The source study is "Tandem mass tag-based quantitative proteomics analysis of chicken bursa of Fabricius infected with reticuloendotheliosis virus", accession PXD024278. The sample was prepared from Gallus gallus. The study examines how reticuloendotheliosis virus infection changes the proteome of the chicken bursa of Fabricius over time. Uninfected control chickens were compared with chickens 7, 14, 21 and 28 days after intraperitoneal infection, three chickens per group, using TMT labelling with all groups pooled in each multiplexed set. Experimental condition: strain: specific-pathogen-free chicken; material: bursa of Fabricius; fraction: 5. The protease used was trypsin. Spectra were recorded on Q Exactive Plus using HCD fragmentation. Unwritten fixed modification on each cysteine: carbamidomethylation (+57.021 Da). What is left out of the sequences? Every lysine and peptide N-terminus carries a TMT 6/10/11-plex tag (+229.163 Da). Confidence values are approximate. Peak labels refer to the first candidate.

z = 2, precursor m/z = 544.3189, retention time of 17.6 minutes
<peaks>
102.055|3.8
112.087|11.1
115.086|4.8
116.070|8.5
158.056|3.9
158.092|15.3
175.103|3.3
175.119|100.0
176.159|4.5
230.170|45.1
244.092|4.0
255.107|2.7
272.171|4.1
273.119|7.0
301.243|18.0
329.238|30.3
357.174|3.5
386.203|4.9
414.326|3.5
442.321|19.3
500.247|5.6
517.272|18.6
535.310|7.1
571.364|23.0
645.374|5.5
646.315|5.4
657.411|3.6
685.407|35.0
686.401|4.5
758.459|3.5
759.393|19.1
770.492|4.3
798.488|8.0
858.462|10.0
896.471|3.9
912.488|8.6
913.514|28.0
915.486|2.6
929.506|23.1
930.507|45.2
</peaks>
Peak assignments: 102.055 -> immonium E | 112.087 -> immonium R-NH3 | 158.092 -> y1-NH3+ | 175.119 -> y1+ | 230.170 -> whole tag | 244.092 -> int EN | 273.119 -> y2-NH3+ | 301.243 -> a1+ | 329.238 -> b1+ | 357.174 -> int IEN | 386.203 -> y3-NH3+ | 414.326 -> a2+ | 442.321 -> b2+ | 500.247 -> y4-NH3+ | 517.272 -> y4+ | 535.310 -> prec-H2O++ | 571.364 -> b3+ | 646.315 -> y5+ | 657.411 -> a4+ | 685.407 -> b4+ | 759.393 -> y6+ | 770.492 -> a5+ | 798.488 -> b5+ | 913.514 -> b6+
Peptide: VIENLDR
Reliability: 99%
PTMs: only the fixed ones; Formula: C44[13C]4H83N12[15N]O15; Theoretical neutral mass: 1086.6236 Da; Explained intensity: 75%; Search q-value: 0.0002; From protein: BASH/BLNK N-terminal associated protein 1 (BNAS1, Q25QX5); Residues: 227-233; Observed mass: 1086.623 Da